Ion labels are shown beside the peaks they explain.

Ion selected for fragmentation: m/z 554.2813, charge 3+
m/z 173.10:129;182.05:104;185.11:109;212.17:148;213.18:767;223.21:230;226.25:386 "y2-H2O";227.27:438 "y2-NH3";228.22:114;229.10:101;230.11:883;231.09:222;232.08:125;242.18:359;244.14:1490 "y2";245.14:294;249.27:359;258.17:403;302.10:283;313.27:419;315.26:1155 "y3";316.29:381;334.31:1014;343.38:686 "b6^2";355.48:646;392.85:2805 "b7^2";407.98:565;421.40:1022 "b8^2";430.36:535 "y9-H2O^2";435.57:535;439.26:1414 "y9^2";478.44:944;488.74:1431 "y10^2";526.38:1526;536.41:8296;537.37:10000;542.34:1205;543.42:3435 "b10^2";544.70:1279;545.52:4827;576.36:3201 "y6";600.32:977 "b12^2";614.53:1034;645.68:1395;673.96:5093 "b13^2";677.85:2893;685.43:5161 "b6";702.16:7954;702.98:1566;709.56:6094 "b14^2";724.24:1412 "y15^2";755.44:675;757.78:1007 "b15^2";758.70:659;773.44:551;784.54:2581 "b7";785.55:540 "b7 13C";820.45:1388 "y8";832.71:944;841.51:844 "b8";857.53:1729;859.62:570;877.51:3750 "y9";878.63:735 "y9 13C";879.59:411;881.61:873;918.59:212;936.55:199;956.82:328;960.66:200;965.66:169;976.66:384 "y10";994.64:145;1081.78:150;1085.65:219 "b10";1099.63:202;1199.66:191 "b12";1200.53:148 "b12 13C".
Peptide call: [Carbamidomethyl]-RGLETAVGDEGGFAPK
Confidence: favoured, 70%
Not ruled out: none of these, outside chance, 30%
Observed mass: 1659.822 Da

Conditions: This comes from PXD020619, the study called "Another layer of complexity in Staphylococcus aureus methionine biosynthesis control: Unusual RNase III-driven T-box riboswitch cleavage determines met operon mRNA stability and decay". The material is from Staphylococcus aureus subsp. aureus str. Newman. Sample details: strain: Newman; material: cells; medium: chemically defined medium without methionine; treatment: methionine addition after methionine deprivation; dose: 10 mM methionine. Enzyme used for proteolysis: trypsin. Expect fragment mass errors of up to 0.5 m/z.